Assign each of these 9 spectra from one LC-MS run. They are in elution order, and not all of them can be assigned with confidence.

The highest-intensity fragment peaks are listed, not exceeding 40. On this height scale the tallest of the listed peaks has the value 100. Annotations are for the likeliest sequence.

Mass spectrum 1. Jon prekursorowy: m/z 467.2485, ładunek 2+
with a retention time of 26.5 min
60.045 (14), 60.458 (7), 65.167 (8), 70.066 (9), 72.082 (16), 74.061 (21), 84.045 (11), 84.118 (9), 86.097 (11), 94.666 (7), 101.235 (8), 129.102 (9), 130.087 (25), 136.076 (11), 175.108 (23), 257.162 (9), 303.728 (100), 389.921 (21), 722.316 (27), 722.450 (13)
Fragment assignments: nothing assigned
Proposed peptide: no confident match

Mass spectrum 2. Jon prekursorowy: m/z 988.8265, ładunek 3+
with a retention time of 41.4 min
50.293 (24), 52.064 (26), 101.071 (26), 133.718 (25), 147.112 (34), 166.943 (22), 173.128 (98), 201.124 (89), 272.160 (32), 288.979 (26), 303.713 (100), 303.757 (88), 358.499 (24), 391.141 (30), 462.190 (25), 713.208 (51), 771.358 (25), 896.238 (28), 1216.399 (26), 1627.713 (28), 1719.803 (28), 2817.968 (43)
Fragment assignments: a2 173.128, b2 201.124, y1 147.112, b3 272.160, imm Q 101.071
Proposed peptide: SLAYQLTYQDKTDTLVESVVTDAFEK
Confidence: 40%
Other contenders: something else, 60%

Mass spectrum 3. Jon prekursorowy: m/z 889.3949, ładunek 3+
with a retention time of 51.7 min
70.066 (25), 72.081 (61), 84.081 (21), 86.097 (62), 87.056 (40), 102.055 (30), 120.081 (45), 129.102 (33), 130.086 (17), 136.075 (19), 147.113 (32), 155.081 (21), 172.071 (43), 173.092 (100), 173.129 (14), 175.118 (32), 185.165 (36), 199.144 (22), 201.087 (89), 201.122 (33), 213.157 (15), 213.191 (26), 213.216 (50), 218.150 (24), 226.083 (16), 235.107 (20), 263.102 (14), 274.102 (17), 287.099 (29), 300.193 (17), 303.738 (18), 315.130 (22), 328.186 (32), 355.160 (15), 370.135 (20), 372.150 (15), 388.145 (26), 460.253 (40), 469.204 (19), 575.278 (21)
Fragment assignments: nothing assigned
Proposed peptide: no peptide assigned

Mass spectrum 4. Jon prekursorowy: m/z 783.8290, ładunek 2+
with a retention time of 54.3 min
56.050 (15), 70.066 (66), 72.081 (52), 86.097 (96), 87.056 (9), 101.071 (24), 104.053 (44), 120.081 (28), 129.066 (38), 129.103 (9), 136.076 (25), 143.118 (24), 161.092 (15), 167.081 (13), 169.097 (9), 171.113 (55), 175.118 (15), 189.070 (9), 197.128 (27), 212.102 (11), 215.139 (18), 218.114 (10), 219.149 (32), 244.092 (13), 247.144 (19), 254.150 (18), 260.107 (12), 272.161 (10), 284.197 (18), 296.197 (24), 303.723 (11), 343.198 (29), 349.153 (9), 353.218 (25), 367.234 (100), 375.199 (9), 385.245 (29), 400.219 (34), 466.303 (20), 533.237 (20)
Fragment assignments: nothing assigned
Proposed peptide: unidentified

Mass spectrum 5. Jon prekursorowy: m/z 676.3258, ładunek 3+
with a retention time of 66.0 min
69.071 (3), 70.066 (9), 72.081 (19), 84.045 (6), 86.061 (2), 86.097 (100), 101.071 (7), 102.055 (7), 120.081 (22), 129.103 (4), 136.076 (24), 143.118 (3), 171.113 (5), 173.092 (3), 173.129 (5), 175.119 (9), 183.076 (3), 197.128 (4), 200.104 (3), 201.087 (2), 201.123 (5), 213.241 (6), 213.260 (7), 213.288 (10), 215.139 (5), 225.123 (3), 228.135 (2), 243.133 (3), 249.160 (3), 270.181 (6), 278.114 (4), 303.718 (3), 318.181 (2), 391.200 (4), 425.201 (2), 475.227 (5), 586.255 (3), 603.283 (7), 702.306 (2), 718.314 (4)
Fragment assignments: imm L/I 86.097, imm Y 136.076, y1 175.119, y5 603.283, imm Q 101.071, a1 102.055, imm E-18 84.045, int(LS-28) 173.129, int(EI-28) 215.139, y4 475.227, int(LS) 201.123, y6 718.314, int(INY) 391.200, int(NY) 278.114, int(EI) 243.133, b2-18 183.076, int(EI-18) 225.123, a2 173.092, y5-17 586.255, b6-18 702.306, b2 201.087, b4-18 425.201, int(IN) 228.135
Proposed peptide: EAEINYILSLYDQGQDR
Confidence: 75%
Other contenders: something else, 25%

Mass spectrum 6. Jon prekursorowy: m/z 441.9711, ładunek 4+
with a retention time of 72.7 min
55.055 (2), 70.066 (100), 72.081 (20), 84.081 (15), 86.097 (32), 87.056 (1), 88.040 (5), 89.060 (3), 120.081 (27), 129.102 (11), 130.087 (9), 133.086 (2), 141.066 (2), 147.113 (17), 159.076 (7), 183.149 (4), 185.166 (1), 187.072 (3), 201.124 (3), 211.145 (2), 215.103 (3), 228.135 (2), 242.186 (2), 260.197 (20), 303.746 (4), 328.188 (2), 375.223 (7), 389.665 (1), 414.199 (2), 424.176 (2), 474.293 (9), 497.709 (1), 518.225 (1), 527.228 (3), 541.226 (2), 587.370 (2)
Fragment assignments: nothing assigned
Proposed peptide: none found

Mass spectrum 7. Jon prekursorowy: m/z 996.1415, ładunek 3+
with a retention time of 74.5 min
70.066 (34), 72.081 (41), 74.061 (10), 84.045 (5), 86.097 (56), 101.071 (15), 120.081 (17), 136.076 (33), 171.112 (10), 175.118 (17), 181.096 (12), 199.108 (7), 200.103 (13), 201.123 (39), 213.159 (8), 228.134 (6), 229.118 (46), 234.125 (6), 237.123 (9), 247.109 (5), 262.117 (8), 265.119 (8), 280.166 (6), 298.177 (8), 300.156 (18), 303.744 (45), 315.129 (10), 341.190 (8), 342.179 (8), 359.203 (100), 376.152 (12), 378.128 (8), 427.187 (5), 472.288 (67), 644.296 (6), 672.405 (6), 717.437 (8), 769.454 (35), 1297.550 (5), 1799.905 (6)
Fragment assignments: y3 359.203, y4 472.288, imm L/I 86.097, b2 229.118, imm V 72.081, a2 201.123, y7 769.454, imm P 70.066, imm Y 136.076, b3 300.156, imm F 120.081, y1 175.118, imm Q 101.071, int(AQ) 200.103, int(VEM(+15.99)) 376.152, int(PT-18) 181.096, int(PT-28) 171.112, int(AQD) 315.129, imm T 74.061, int(TY-28) 237.123, int(PTV) 298.177, int(TY) 265.119, y3-18 341.190, y3-17 342.179, int(VL) 213.159, int(FDD) 378.128, int(NF) 262.117, int(PT) 199.108, y6 672.405, y4-17(2+) 228.134, int(NF-28) 234.125, b6 644.296, int(PTV-18) 280.166, int(M(+15.99)V) 247.109, imm E-18 84.045
Proposed peptide: DLAQDTVEM(+15.99)VLNFDDTTYEPTVLPSR via the M+1 peak
Confidence: 90%
Other contenders: none

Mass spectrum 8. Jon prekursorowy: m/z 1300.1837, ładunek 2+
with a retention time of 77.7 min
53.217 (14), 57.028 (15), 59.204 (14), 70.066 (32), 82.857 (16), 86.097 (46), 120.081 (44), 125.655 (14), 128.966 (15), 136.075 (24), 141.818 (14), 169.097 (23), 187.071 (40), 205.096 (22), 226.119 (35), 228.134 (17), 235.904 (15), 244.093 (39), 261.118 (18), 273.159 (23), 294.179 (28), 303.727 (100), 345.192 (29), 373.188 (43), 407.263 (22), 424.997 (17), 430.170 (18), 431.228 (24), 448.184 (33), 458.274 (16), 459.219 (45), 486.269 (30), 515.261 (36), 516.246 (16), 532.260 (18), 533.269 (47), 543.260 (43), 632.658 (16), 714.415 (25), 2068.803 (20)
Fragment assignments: imm L/I 86.097, imm F 120.081, b6-18 543.260, int(PAGF) 373.188, int(GEG) 244.093, int(PAG) 226.119, b5 448.184, imm P 70.066, int(PAGFL) 486.269, y2 294.179, imm Y 136.075, b2 205.096, y3 407.263, b5-18 430.170
Proposed peptide: GFGEGIPAGFLTYPVSQAADITIFK
Confidence: 35%
Other contenders: something else, 65%

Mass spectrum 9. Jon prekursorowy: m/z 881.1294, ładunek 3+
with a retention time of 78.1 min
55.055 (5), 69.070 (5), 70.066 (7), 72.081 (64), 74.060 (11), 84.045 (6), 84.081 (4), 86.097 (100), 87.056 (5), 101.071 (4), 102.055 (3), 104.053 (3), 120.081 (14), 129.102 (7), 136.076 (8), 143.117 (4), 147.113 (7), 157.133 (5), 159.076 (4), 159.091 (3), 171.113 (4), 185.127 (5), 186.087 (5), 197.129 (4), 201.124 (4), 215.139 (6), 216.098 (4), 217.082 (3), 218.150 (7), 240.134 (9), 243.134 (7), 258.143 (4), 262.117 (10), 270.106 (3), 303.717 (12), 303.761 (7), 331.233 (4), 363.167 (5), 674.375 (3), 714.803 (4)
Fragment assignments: nothing assigned
Proposed peptide: unknown

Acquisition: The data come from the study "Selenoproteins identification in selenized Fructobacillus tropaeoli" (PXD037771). The analysed material came from Fructobacillus tropaeoli. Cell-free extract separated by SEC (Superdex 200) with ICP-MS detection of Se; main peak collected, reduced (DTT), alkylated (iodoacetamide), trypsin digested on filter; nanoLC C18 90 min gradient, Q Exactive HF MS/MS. Conditions of this sample: strain: CRL 2034; material: cell-free extract; medium: MRSf; time: 24 h growth; extract: size-exclusion chromatography selenium peak fraction, trypsin digest. The protease here was trypsin. The peptide ions were fragmented by HCD; the mass spectrometer was Q Exactive HF.